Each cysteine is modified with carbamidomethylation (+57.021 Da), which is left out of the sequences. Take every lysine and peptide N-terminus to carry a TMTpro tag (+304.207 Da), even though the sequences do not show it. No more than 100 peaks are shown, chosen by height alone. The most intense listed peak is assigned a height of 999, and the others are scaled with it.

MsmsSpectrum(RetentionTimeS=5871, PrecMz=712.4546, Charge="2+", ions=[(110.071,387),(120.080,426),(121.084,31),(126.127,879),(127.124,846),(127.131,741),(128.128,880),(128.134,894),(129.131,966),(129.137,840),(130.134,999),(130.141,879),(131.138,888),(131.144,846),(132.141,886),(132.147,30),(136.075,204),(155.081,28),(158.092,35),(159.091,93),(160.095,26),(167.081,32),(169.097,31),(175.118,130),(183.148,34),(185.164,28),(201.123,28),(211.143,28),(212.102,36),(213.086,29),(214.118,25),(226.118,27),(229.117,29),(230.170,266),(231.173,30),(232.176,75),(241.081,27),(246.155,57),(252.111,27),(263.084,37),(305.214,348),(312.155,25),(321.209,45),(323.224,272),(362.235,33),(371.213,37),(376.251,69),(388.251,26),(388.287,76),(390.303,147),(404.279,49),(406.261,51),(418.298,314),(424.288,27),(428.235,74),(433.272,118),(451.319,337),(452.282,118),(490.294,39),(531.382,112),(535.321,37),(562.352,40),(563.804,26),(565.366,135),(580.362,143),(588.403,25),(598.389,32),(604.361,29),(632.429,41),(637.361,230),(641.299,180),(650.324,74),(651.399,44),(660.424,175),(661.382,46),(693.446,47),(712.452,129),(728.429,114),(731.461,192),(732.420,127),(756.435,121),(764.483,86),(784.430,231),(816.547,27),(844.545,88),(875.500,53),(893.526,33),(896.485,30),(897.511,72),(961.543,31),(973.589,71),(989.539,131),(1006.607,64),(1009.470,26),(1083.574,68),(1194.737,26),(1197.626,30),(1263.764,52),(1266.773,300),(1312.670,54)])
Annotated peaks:
ion	m/z
y1 +K	451.319
y2 +E	580.362
y3 +I	693.446
y4 +A	764.483
y5 +E	893.526
y6 +L	1006.607
b1 +L	418.298
b2 +L	531.382
b3 +E	660.424
b4 +A	731.461
b5 +I	844.545
b6 +E	973.589
y2-H2O	562.352
a1	390.303
a3	632.429
a5	816.547
precursor^2	712.452
tag ion	305.214
reporter	126.127
reporter	127.124
reporter	127.131
reporter	128.128
reporter	128.134
reporter	129.131
reporter	129.137
reporter	130.134
reporter	130.141
reporter	131.138
reporter	131.144
reporter	132.141
reporter	132.147
Ranked matches:
* LLEAIEK - 0.90
* LLEALEK - 0.05
These differ only by I and L, which have the same mass.
Modifications: only the fixed ones | Molecular formula: C53[13C]14H116N10[15N]4O18 | Calculated mass: 1422.8943 Da | Mass error: +0.2 ppm | Explained intensity: 70% | Cleavages seen: 6 of 6 | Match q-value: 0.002 | Measured neutral mass: 1422.895 Da

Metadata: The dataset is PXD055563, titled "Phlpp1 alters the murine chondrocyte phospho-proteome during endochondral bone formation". Material from Mus musculus was analysed. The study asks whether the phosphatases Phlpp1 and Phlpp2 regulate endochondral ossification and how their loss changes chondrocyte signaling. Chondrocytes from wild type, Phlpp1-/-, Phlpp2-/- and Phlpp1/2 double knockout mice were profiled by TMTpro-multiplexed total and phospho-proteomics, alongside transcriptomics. Experimental condition: material: chondrocytes; extract: total protein (unenriched); fraction: 10. Protease for the digest: trypsin. The measurements were made on Orbitrap Fusion Lumos.